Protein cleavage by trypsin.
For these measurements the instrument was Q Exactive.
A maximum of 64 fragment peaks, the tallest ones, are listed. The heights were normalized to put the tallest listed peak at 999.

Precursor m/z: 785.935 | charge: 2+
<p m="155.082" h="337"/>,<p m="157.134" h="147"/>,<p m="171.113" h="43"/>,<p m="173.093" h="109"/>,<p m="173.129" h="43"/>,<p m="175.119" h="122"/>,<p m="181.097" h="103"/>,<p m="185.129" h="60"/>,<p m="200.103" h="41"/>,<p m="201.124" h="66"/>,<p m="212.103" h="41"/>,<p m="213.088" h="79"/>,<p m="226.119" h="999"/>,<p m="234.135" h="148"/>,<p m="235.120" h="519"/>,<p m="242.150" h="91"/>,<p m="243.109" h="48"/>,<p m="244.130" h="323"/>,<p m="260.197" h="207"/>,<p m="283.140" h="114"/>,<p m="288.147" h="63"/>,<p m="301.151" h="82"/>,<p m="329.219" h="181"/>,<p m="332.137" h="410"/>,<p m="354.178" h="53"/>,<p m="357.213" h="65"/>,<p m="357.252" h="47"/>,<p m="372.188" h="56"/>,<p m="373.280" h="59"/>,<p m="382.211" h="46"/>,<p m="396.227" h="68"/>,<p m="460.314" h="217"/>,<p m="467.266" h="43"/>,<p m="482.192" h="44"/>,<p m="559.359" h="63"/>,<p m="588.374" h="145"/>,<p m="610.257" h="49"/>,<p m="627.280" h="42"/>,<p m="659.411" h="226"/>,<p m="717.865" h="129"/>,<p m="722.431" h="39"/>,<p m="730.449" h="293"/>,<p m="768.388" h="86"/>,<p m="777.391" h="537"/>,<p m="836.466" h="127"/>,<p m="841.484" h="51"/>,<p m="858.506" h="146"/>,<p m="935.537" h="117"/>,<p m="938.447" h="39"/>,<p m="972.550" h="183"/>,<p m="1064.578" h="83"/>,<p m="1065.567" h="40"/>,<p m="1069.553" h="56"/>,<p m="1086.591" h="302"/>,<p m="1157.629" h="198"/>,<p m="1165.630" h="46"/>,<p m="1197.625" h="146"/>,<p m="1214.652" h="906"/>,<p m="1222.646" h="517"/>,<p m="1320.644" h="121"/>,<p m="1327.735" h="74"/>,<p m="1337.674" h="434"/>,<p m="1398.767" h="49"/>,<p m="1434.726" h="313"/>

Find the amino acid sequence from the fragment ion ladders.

The precursor sits at m/z 785.935 with charge 2+, so the neutral mass is 1569.855 Da.

y ladder as read from the C-terminus, with water plus a proton (19.018) as the base:
y2 260.197: +241.179 = a gap, perhaps K + L/I
y3 373.280: +113.083 = L/I
y4 460.314: +87.034 = S
y5 588.374: +128.060 = Q
y6 659.411: +71.037 = A
y7 730.449: +71.038 = A
y8 858.506: +128.057 = Q
y9 972.550: +114.044 = N
y10 1086.591: +114.041 = N
y11 1157.629: +71.038 = A
y12 1214.652: +57.023 = G
y13 1327.735: +113.083 = L/I
y14 1398.767: +71.032 = A
Last y -> MH+ (whole peptide): 172.10 = a gap, perhaps A + T

b ladder as read from the N-terminus, with a proton (1.007) as the base:
b2 173.093: +172.086 = a gap, perhaps A + T
b3 244.130: +71.037 = A
b4 357.213: +113.083 = L/I

These steps get as far as [gap 172.086]ALGANNQAAQSL[gap 241.179], leaving the gaps open. Any L could be I.

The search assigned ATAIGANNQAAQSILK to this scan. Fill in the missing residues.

172.086: AT, 172.085 by calculation
241.179: LK, 241.179 by calculation
Peptide mass: 1569.847 Da (calculated).

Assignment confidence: almost certain
Fragment annotation:
226.119  b3-H2O
1214.652  y12
155.082  b2-H2O
244.130  b3
1086.591  y10
730.449  y7
659.411  y6
460.314  y4
260.197  y2
1157.629  y11
972.550  y9
329.219  a4
157.134  internal-AI-CO
858.506  y8
1197.625  y12-NH3
588.374  y5
173.093  b2
242.150  internal-AIG
1327.735  y13
396.227  b5-H2O
201.124  internal-SI
357.213  b4
185.129  internal-AI
373.280  y3
841.484  y8-NH3
1398.767  y14
243.109  internal-NQ
171.113  internal-IG
467.266  b6-H2O
173.129  internal-SI-CO
200.103  internal-QA